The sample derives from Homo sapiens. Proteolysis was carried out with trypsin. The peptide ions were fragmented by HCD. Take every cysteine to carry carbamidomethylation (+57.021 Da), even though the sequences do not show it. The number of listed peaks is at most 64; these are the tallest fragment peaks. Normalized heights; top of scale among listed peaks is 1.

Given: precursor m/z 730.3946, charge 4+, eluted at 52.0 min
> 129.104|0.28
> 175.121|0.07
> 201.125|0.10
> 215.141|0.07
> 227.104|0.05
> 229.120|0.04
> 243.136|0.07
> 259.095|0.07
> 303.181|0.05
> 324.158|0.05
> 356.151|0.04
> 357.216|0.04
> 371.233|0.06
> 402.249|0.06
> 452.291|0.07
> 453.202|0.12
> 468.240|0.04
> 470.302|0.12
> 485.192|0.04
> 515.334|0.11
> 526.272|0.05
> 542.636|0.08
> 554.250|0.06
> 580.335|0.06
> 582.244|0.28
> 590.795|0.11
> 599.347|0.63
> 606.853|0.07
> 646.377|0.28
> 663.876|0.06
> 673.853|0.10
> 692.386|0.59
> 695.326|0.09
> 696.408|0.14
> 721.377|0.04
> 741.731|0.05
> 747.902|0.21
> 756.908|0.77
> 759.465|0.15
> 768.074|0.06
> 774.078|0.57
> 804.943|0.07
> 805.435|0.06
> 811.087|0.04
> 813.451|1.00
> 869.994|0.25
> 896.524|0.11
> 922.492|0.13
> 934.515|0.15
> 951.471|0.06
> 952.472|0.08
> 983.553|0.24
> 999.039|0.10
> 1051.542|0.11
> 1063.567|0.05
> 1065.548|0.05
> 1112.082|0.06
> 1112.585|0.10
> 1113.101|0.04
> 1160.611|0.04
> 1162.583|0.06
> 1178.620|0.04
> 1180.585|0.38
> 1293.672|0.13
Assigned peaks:
y1	175.121
y2	303.181
y3	402.249
y4	515.334
y5	646.377
y6	759.465
y7	896.524
y8	983.553
y10++	606.853
y11++	663.876
y12++	692.386
y13++	756.908
y14++	813.451
y14+++	542.636
y15++	869.994
y15+++	580.335
y16++	934.515
y17++	999.039
y18++	1063.567
y19++	1112.082
y19+++	741.731
y20++	1160.611
y20+++	774.078
b2	229.120
b3	357.216
b4	470.302
b5	599.347
b8	922.492
b9	1051.542
b9++	526.272
b10	1180.585
b10++	590.795
b11	1293.672
y13-H2O++	747.902
y14-NH3++	804.943
b4-H2O	452.291
b10-H2O	1162.583
a2	201.125
int LE-CO	215.141
int EP	227.104
int LE	243.136
int EE	259.095
int EPP	324.158
int PEE	356.151
int KLE	371.233
int EPPE	453.202
int PEEE	485.192
int PPEEE	582.244
y19++ 13C	1112.585
Match: DLKLEPPEEEIIEGNTKSHIMLVQR [0.99]
Modified residues: none | Elemental formula: C127H212N34O42S | Monoisotopic mass: 2917.5219 Da | Precursor error: +9.4 ppm | Share of listed intensity explained: 87% | Source protein: N-terminal EF-hand calcium-binding protein 1 (NECAB1, Q8N987) | Protein's organism: Homo sapiens | Observed mass: 2917.549 Da